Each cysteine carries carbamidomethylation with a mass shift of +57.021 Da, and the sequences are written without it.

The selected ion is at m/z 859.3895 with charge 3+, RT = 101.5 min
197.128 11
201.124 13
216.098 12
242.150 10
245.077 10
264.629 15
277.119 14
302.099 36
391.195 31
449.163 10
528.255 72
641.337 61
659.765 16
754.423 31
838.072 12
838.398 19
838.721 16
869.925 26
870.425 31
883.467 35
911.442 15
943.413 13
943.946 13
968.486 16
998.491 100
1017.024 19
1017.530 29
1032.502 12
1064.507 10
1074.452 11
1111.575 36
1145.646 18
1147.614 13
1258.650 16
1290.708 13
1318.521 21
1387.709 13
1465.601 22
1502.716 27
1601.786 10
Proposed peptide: N(+0.98)GEFELM(+15.99)HVDEFIDELLHSER 95%
PTMs: deamidation on N1 and oxidation on M7
Formula: C112H166N28O40S
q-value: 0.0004
Protein's organism: Homo sapiens
Observed mass: 2575.147 Da
Fragment matches:
197.128 11 ?
201.124 13 ?
216.098 12 ?
242.150 10 ?
245.077 10 internal-DE
264.629 15 y4++
277.119 14 internal-EF
302.099 36 b3
391.195 31 y3
449.163 10 b4
528.255 72 y4
641.337 61 y5
659.765 16 b11++
754.423 31 y6
838.072 12 ?
838.398 19 ?
838.721 16 ?
869.925 26 y14++
870.425 31 y14++ iso1
883.467 35 y7
911.442 15 ?
943.413 13 ?
943.946 13 ?
968.486 16 ?
998.491 100 y8
1017.024 19 ?
1017.530 29 ?
1032.502 12 y17-CH4SO++
1064.507 10 y17++
1074.452 11 b9
1111.575 36 y9
1145.646 18 ?
1147.614 13 ?
1258.650 16 y10
1290.708 13 ?
1318.521 21 b11
1387.709 13 ?
1465.601 22 b12
1502.716 27 y12
1601.786 10 y13

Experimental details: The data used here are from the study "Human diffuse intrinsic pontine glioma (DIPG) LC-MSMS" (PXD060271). The sample was obtained from Homo sapiens. Sample conditions: material: cells; extract: anti-Flag immunoprecipitation. The peptides come from proteins digested with trypsin. Fragment spectra were generated by HCD and measured on Q Exactive HF.